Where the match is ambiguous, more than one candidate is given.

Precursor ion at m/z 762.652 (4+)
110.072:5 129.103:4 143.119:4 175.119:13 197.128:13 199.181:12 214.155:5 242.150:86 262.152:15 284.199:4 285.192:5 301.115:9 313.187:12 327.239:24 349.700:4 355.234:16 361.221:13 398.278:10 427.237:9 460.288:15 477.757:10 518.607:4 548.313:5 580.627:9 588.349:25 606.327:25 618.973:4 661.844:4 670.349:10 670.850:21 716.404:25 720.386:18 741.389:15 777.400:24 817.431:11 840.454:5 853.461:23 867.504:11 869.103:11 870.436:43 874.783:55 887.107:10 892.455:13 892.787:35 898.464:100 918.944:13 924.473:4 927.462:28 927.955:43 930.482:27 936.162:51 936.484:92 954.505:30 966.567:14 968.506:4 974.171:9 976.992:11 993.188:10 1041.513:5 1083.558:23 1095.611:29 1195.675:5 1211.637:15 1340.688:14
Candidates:
* AGLLAGDRLVEVNGENVEKETHQQVVSR, 0.99
PTMs: none | Chemical formula: C128H215N41O45 | Bond coverage: 22 of 27 | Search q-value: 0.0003 | Organism: Homo sapiens | Precursor neutral mass: 3046.579 Da | Stretches of unproven order: A1-L3, G6-D7, R8-L9, G14-E15
Explained peaks: {"175.119": "y1 +R", "262.152": "y2 +S", "361.221": "y3 +V", "460.288": "y4 +V", "588.349": "y5 +Q", "716.404": "y6 +Q", "853.461": "y7 +H", "427.237": "y7²⁺", "954.505": "y8 +T", "477.757": "y8²⁺", "1083.558": "y9 +E", "1211.637": "y10 +K", "606.327": "y10²⁺", "1340.688": "y11 +E", "670.850": "y11²⁺", "720.386": "y12²⁺ +V", "777.400": "y13²⁺ +N", "518.607": "y13³⁺", "870.436": "y15²⁺ +GE", "580.627": "y15³⁺", "927.462": "y16²⁺ +N", "976.992": "y17²⁺ +V", "1041.513": "y18²⁺ +E", "817.431": "y21³⁺ +RLV", "874.783": "y23³⁺ +GD", "898.464": "y24³⁺ +A", "936.162": "y25³⁺ +L", "242.150": "b3 +AGL", "355.234": "b4 +L", "867.504": "b9", "966.567": "b10 +V", "1095.611": "b11 +E", "548.313": "b11²⁺", "349.700": "y6-H2O²⁺", "936.484": "y8-H2O", "661.844": "y11-H2O²⁺", "918.944": "y16-NH3²⁺", "214.155": "a3", "327.239": "a4", "284.199": "internal GLL", "301.115": "internal NGE", "110.072": "H immonium", "927.955": "y16²⁺ isotope"}

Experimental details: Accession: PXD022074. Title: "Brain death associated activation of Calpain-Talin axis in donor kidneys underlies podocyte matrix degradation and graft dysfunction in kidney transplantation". Species sampled: Homo sapiens. Experimental condition: run type: fraction series; material: kidney cortex biopsy, pooled; fraction: gel slice 14. Protein cleavage by trypsin. Instrument = Q Exactive HF.